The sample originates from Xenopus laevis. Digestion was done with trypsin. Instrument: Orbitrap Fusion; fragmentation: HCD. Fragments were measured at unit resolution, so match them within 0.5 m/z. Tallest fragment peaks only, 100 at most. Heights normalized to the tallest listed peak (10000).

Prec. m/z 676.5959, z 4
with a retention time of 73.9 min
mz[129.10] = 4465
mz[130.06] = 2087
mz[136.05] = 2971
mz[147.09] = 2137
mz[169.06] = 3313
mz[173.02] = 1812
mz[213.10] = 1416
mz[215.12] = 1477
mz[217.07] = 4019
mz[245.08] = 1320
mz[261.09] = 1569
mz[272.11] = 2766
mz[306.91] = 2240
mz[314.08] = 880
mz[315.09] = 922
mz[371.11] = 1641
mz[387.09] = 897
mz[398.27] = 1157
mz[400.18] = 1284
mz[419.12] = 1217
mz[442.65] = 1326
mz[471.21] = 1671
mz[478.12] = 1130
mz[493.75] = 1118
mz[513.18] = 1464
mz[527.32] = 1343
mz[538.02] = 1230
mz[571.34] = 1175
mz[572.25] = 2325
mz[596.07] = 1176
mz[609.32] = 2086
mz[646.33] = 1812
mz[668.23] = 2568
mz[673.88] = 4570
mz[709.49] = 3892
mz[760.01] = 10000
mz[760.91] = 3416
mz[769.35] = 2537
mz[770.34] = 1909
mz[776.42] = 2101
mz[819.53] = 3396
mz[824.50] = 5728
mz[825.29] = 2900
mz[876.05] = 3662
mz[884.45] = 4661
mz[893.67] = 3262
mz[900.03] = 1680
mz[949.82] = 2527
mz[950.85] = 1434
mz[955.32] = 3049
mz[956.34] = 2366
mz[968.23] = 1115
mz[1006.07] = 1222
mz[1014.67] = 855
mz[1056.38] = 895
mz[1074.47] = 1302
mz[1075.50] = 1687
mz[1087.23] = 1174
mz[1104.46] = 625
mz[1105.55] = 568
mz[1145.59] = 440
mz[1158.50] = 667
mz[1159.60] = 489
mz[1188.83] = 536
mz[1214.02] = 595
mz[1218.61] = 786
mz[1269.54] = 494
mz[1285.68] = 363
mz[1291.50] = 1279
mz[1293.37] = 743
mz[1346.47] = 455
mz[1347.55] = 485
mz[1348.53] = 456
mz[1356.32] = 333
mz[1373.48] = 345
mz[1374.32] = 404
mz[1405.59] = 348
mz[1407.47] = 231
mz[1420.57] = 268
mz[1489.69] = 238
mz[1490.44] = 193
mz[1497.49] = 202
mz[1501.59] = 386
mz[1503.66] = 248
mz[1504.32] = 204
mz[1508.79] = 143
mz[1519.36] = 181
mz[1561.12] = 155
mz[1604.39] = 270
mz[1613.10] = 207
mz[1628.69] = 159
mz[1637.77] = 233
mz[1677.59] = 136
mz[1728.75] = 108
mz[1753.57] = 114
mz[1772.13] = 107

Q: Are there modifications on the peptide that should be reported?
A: No.

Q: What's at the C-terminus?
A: Lysine [K].

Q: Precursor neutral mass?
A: Taking the proton mass 1.00728 off the m/z and then multiplying by 4 gives 2702.354 Da.

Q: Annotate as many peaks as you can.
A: y1 (147.09), y9 (1104.46), y10 2+ (609.32), y11 2+ (673.88), y12 2+ (709.49), y13 2+ (760.01), y14 2+ (824.50), y17 2+ (968.23), b3 (398.27), b4 (527.32), b6 (769.35), b7 (884.45), b7 2+ (442.65), b8 (955.32), b8 2+ (478.12), y1-H2O (129.10), b11-NH3 (1269.54), b9 or b18-H2O 2+ (1056.38), b8 isotope (956.34)

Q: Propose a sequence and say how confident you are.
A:
- LQRELEDATETAEIMNREVNTLK	very high, 99%

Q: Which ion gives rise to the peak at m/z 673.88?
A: Assignment for m/z 673.88: y11 2+, i.e. the last 11 residues (EIMNREVNTLK), charge 2+.

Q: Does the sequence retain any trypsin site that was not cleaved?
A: The sequence shows 2: after R3 and R17.